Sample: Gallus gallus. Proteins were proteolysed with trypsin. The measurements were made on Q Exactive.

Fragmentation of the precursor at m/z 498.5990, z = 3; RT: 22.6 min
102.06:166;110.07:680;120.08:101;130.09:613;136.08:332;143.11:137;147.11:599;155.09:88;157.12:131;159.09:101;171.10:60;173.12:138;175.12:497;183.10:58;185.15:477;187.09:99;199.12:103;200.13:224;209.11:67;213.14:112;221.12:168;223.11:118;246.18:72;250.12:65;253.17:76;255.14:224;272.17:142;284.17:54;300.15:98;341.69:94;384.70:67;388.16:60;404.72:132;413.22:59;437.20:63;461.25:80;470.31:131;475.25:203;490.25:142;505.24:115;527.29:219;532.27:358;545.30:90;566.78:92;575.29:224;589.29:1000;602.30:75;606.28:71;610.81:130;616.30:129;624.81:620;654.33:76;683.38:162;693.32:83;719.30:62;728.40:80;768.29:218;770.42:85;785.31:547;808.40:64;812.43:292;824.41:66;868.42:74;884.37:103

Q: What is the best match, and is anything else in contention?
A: LRAEGVGEHNNAVK
Posterior probability: 99%

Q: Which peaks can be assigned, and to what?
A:
102.06 imm E
110.07 imm H
130.09 y1-NH3
246.18 y2
253.17 b2-NH3
255.14 b5-H2O 2+
341.69 y6 2+
475.25 b9 2+
527.29 b5
532.27 b10 2+
545.30 y5
589.29 b11 2+
616.30 b12-NH3 2+
624.81 b12 2+
683.38 b7
812.43 b8
868.42 y8

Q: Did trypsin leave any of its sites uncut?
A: 1 (after R2).